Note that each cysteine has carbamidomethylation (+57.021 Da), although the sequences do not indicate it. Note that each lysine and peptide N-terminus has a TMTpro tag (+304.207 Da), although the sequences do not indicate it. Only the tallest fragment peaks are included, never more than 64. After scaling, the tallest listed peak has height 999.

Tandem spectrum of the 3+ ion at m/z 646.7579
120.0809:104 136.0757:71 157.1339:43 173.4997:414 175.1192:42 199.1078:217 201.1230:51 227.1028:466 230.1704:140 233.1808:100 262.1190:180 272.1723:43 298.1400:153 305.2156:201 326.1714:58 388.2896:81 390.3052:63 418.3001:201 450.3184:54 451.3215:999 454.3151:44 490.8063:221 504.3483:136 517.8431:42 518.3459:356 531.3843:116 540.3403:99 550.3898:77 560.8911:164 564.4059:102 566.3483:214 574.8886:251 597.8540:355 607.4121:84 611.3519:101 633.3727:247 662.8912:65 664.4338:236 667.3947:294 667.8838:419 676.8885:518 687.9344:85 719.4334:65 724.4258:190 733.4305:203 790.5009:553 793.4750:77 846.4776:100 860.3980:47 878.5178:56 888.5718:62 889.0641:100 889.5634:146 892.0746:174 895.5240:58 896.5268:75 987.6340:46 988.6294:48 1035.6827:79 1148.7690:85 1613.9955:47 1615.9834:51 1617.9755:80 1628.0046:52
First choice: LKGQIPEIK
How sure: confident, 99%
Formula: C71[13C]21H159N15[15N]6O22 | Theoretical neutral mass: 1937.2495 Da | Source protein: Prefoldin subunit 3 (Vbp1, P61759) | Measured neutral mass: 1937.252 Da
Ion assignments: y1 (451.3215), y2 (564.4059), y4 (790.5009), b1 (418.3001), b3++ (454.3151), b4 (1035.6827), b4++ (518.3459), b5 (1148.7690), b5++ (574.8886), b7++ (687.9344), a1 (390.3052), intact tag (305.2156)

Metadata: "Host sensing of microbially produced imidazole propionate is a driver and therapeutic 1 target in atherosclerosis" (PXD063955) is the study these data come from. Source organism: Mus musculus. The proteins were cleaved with trypsin. Note that the data were acquired on Orbitrap Fusion with HCD fragmentation.